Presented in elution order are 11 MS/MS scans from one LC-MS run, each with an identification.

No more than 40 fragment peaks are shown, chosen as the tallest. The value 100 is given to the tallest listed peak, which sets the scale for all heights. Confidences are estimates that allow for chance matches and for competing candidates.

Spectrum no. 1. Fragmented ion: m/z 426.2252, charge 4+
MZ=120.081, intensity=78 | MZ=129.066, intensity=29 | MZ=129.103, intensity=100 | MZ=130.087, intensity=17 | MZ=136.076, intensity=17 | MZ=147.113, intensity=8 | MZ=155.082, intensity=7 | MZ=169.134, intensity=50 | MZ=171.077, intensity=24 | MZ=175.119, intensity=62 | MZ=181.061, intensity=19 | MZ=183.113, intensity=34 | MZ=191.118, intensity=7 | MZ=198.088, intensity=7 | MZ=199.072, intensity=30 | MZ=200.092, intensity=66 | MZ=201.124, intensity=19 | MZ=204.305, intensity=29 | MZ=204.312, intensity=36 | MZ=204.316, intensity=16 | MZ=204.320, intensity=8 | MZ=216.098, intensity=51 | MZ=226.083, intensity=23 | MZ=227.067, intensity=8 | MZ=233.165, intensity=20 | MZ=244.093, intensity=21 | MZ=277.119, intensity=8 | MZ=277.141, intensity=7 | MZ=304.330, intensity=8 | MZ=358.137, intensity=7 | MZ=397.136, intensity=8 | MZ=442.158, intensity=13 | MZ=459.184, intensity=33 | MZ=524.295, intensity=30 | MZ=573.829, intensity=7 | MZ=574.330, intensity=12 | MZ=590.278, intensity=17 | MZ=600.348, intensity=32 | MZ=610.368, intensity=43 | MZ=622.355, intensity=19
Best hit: TNENPVGPHRPSIQR
Chance of being right: 0.90
Formula: C71H116N26O23
Peak labels:
- 175.119: y1
- 216.098: b2
- 459.184: b4
- 600.348: y5
- 199.072: b2-17
- 524.295: y9(2+)
- 622.355: y11(2+)
- 442.158: b4-17
- 573.829: y10(2+)
- 358.137: internal NEN
- 198.088: b2-18

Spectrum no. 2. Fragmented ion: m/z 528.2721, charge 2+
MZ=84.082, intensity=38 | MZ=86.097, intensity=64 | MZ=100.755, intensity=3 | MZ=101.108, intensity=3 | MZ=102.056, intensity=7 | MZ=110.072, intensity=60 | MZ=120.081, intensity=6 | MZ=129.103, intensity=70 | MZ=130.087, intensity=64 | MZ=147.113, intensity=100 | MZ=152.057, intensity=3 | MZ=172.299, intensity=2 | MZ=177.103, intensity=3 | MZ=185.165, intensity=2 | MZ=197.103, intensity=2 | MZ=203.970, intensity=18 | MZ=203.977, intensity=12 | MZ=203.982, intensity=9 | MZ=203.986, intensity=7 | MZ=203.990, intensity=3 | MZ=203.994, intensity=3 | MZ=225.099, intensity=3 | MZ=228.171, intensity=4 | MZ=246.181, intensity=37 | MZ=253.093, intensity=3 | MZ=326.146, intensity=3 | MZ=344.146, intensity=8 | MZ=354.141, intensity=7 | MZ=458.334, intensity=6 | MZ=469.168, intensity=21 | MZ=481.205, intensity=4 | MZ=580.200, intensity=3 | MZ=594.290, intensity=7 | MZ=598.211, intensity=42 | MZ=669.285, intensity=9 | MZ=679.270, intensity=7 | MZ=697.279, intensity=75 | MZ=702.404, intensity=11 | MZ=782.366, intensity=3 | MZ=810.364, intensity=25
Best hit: (ac)-SSHDEVIVK
Chance of being right: 0.99
Formula: C45H74N12O17
Peak labels:
- 147.113: y1
- 697.279: b6
- 129.103: y1-18
- 130.087: y1-17
- 86.097: imm. L/I
- 110.072: imm. H
- 598.211: b5
- 84.082: imm. K-17
- 246.181: y2
- 810.364: b7
- 469.168: b4
- 702.404: y6
- 669.285: a6
- 344.146: internal DEV
- 679.270: b6-18
- 354.141: b3
- 102.056: a1
- 458.334: y4
- 228.171: y2-18
- 481.205: internal HDEV
- 101.108: imm. K
- 580.200: b5-18
- 782.366: a7
- 326.146: a3
- 225.099: internal SH
- 253.093: internal HD
- 197.103: internal SH-28

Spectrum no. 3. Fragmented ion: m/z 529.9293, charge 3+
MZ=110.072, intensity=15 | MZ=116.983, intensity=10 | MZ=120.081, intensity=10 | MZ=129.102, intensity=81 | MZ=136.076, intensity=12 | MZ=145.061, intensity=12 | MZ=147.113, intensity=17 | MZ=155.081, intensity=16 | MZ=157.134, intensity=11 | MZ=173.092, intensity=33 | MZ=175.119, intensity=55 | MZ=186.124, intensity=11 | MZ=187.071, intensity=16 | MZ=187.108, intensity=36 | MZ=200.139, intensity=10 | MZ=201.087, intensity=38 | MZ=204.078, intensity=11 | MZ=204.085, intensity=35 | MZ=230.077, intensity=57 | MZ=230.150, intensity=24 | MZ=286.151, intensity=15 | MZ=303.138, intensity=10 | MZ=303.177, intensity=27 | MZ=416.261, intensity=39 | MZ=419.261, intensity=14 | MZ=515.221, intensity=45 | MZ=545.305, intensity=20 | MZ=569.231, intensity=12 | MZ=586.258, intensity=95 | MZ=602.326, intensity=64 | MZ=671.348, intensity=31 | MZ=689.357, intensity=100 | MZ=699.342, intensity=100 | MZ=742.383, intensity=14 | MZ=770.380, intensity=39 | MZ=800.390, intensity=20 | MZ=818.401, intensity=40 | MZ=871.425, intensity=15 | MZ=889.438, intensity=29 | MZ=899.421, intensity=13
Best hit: REAEAAAAEEEKQR
Chance of being right: 0.90
Formula: C63H106N22O26
Peak labels:
- 689.357: y5
- 699.342: b7
- 175.119: y1
- 818.401: y6
- 770.380: b8
- 671.348: y5-18
- 889.438: y7
- 303.177: y2
- 800.390: y6-18
- 871.425: y7-18
- 286.151: b2
- 742.383: a8
- 899.421: b9

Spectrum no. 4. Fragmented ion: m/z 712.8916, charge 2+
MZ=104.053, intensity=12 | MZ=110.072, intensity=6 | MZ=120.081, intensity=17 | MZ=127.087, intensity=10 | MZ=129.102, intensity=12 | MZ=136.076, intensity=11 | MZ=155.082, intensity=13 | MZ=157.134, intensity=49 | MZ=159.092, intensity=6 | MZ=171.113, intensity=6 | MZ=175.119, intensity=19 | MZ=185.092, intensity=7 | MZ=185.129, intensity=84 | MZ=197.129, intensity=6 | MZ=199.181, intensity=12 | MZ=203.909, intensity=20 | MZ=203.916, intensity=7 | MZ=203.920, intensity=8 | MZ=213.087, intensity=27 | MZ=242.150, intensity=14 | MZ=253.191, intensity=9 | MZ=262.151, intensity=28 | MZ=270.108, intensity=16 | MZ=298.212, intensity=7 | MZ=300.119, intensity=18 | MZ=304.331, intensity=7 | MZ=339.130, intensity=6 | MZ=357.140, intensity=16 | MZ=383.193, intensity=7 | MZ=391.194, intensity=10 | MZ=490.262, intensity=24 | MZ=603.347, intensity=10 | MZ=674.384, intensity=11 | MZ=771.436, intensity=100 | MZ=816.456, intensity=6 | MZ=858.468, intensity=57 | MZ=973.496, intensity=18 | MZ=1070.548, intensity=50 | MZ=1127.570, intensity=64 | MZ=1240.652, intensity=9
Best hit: LALGPDSPAIVESR
Chance of being right: 0.99
Formula: C62H105N17O21
Peak labels:
- 771.436: y7
- 185.129: b2
- 1127.570: y11
- 858.468: y8
- 1070.548: y10
- 157.134: a2
- 262.151: y2
- 213.087: internal PD
- 490.262: y4
- 175.119: y1
- 973.496: y9
- 300.119: internal PDS
- 270.108: internal GPD
- 357.140: internal GPDS
- 242.150: internal ALG
- 155.082: internal GP
- 674.384: y6
- 603.347: y5
- 127.087: internal GP-28
- 391.194: y3
- 1240.652: y12
- 185.092: internal SP
- 298.212: b3
- 383.193: internal LGPD
- 171.113: internal LG

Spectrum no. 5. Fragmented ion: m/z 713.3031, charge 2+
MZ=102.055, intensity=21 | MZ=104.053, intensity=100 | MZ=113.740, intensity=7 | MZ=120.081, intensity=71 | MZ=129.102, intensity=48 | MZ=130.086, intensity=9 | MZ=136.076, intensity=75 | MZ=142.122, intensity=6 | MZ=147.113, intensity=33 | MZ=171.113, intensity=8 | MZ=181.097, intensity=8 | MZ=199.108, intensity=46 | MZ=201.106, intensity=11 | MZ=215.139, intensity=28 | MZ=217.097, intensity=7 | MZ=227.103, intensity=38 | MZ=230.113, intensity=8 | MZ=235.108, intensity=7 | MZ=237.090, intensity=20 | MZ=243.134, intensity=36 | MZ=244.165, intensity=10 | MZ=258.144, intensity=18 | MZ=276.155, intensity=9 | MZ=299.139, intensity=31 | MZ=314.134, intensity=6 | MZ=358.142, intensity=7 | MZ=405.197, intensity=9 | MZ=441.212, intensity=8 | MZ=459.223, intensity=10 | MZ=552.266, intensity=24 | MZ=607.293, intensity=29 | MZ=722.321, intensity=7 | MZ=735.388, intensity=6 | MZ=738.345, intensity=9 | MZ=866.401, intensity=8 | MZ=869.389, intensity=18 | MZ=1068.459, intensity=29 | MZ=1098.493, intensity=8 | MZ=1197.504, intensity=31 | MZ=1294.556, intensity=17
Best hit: MPESDQWFEEK
Chance of being right: 0.99
Formula: C63H88N14O22S
Peak labels:
- 104.053: imm. M
- 120.081: imm. F
- 129.102: y1-18
- 199.108: internal PE-28
- 227.103: internal PE
- 147.113: y1
- 1197.504: y9
- 1068.459: y8
- 552.266: y4
- 102.055: imm. E
- 258.144: y2-18
- 1294.556: y10
- 201.106: a2
- 405.197: y3
- 276.155: y2
- 130.086: y1-17
- 738.345: y5
- 866.401: y6
- 358.142: b3
- 314.134: internal PES

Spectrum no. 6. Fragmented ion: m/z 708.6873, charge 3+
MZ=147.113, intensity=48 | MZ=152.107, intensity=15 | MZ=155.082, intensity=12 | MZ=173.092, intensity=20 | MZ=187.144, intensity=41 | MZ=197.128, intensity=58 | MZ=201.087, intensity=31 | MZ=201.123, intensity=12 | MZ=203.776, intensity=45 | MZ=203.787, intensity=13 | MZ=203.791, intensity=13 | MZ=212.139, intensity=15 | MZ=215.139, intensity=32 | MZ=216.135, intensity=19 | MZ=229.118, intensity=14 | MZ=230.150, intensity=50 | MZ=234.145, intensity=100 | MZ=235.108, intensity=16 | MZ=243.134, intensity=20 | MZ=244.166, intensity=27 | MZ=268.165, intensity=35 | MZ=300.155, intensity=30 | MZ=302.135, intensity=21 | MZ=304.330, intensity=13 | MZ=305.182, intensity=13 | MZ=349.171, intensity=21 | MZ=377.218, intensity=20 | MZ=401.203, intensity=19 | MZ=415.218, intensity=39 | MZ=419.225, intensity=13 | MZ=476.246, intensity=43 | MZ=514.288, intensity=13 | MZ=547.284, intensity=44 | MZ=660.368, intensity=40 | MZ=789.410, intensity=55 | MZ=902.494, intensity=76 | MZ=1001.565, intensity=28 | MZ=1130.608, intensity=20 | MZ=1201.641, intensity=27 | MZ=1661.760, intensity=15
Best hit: TKFEQEVSGRLEELEDSK
Chance of being right: 0.90
Formula: C90H146N24O35
Peak labels:
- 234.145: y2
- 230.150: b2
- 147.113: y1
- 349.171: y3
- 377.218: b3
- 216.135: y2-18
- 212.139: b2-18

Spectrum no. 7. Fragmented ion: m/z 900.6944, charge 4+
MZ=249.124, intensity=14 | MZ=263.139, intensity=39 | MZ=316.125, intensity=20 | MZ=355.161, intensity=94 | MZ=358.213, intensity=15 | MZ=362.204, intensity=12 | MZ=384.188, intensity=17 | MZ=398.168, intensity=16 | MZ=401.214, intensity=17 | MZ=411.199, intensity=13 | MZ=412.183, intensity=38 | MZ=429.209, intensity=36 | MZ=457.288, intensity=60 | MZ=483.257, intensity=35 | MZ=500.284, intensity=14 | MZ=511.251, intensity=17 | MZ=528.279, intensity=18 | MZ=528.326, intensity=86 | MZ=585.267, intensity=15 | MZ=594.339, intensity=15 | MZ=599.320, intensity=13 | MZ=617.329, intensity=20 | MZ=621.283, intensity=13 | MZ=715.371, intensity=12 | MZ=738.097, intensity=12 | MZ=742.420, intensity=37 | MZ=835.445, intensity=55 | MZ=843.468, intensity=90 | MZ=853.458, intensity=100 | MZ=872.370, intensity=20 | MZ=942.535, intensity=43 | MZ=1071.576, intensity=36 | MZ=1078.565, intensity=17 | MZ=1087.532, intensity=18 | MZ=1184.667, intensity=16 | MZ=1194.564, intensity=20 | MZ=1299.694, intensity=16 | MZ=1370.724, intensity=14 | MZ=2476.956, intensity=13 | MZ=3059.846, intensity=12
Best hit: VHPLFSTAPQEFTVDTSEAGDADLEVTVDAPGRK
Chance of being right: 0.90
Formula: C157H243N41O56
Peak labels:
- 853.458: b8
- 355.161: internal PQE
- 843.468: y8
- 528.326: y5
- 457.288: y4
- 835.445: b8-18
- 942.535: y9
- 742.420: y7
- 1071.576: y10
- 617.329: internal PLFSTA
- 1078.565: b10
- 1184.667: y11
- 1299.694: y12
- 358.213: internal PLF
- 594.339: b5
- 1370.724: y13
- 249.124: internal FT

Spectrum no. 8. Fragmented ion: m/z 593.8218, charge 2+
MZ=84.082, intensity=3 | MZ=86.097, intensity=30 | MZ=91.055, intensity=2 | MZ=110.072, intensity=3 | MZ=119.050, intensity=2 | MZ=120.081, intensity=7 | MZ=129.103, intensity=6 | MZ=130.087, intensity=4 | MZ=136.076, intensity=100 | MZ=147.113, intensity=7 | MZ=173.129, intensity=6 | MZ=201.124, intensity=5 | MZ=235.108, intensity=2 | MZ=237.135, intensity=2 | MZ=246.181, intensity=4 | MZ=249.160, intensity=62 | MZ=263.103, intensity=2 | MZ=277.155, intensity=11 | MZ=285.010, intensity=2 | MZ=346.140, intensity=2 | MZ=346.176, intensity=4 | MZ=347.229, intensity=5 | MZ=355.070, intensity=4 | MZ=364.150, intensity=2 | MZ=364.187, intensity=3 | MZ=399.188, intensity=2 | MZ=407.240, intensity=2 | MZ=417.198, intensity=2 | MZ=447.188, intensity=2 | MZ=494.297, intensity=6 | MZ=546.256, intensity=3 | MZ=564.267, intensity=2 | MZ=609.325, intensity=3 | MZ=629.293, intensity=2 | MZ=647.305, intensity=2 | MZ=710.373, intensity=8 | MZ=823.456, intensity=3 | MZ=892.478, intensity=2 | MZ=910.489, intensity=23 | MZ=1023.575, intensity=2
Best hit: YLSLTDFTVK
Chance of being right: 0.99
Formula: C56H87N11O17
Peak labels:
- 136.076: imm. Y
- 249.160: a2
- 86.097: imm. L/I
- 910.489: y8
- 277.155: b2
- 710.373: y6
- 120.081: imm. F
- 147.113: y1
- 494.297: y4
- 173.129: internal LS-28
- 129.103: y1-18
- 347.229: y3
- 201.124: internal LS
- 346.176: b3-18
- 130.087: y1-17
- 246.181: y2
- 823.456: y7
- 84.082: imm. K-17
- 609.325: y5
- 364.187: b3
- 1023.575: y9
- 892.478: y8-18
- 263.103: internal DF
- 235.108: internal DF-28
- 364.150: internal TDF
- 346.140: internal TDF-18
- 417.198: internal SLTD

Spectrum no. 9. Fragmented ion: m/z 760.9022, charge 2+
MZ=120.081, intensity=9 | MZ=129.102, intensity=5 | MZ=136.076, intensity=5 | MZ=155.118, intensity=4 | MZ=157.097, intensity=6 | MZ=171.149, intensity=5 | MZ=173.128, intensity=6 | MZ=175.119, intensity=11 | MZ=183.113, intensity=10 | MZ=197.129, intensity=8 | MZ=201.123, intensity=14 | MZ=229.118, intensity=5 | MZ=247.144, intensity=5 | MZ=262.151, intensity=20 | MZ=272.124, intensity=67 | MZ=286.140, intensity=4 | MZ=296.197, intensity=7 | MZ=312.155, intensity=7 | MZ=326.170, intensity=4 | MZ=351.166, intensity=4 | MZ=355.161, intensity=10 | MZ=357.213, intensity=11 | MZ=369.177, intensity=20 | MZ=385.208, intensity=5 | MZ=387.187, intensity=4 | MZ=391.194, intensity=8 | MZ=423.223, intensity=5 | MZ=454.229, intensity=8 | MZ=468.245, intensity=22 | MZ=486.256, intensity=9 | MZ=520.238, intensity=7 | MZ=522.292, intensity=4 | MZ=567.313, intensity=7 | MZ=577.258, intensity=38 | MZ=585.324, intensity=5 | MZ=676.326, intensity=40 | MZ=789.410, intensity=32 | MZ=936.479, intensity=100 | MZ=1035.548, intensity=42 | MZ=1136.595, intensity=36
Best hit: VGDLTVFIVGEESR
Chance of being right: 0.99
Formula: C67H109N17O23
Peak labels:
- 936.479: y8
- 272.124: b3
- 1035.548: y9
- 676.326: y6
- 577.258: y5
- 1136.595: y10
- 789.410: y7
- 468.245: b5-18
- 262.151: y2
- 201.123: internal TV
- 357.213: a4
- 175.119: y1
- 183.113: internal TV-18
- 486.256: b5
- 120.081: imm. F
- 391.194: y3
- 520.238: y4
- 567.313: b6-18
- 173.128: internal TV-28
- 157.097: b2
- 247.144: internal VF
- 385.208: b4
- 229.118: internal DL
- 585.324: b6
- 129.102: a2
- 286.140: internal GDL
- 387.187: internal GDLT

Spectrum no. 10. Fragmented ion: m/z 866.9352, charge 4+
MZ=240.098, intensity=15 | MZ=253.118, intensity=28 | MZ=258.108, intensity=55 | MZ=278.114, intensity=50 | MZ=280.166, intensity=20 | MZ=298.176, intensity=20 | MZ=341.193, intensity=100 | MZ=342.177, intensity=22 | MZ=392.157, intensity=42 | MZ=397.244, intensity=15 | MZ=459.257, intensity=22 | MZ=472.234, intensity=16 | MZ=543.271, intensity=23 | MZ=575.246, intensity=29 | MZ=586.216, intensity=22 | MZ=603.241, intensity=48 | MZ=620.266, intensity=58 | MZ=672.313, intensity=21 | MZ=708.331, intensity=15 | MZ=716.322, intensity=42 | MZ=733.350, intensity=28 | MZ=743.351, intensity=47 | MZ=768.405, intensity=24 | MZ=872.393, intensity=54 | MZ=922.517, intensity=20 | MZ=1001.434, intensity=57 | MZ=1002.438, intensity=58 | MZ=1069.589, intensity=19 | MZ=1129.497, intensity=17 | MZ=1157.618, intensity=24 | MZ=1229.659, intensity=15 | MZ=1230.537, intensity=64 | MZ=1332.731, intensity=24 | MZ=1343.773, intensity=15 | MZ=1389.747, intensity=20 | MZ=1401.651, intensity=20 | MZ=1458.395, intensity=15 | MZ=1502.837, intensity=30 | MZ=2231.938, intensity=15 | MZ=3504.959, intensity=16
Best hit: LDYNNIPTVVFSHPPIGTVGLTQEEAEAMHGK
Chance of being right: 0.90
Formula: C154H238N40O49S
Peak labels:
- 341.193: y3
- 1230.537: y11
- 1002.438: y9 M+1
- 620.266: b5
- 1001.434: y9
- 258.108: internal QE
- 872.393: y8
- 278.114: internal YN
- 603.241: b5-17
- 743.351: y7
- 392.157: internal YNN
- 716.322: b6-17
- 733.350: b6
- 543.271: y5
- 342.177: internal NNI
- 672.313: y6
- 280.166: internal PTV-18
- 298.176: internal PTV
- 1129.497: y10
- 472.234: y4
- 397.244: internal PTVV
- 240.098: internal QE-18

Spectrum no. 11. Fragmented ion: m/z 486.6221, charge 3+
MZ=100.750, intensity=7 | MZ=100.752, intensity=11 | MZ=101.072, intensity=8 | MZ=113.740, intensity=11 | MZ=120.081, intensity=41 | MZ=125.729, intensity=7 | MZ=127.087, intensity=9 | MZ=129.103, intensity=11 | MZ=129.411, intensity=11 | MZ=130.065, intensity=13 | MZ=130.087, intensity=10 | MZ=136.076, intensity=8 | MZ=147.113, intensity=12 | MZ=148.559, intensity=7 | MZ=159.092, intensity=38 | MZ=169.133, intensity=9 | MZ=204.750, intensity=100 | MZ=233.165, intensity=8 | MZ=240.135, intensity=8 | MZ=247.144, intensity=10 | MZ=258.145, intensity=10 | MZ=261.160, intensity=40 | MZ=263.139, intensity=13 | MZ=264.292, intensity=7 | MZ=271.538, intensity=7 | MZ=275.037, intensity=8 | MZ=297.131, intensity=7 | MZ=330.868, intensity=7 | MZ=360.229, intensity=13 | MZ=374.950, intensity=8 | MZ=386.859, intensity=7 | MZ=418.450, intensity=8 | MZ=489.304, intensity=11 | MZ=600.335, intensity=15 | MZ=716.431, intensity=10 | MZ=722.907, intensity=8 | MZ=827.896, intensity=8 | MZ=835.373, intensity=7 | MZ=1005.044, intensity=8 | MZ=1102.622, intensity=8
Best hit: IFVWPVVQTLQK
Chance of being right: 0.90
Formula: C72H112N16O16
Peak labels:
- 120.081: imm. F
- 261.160: b2
- 159.092: imm. W
- 600.335: y5-17
- 360.229: b3
- 147.113: y1
- 129.103: y1-18
- 489.304: y4
- 716.431: y6
- 258.145: y2-17
- 130.087: y1-17
- 101.072: imm. Q
- 233.165: a2

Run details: The proteins were cleaved with trypsin. The instrument was Q Exactive.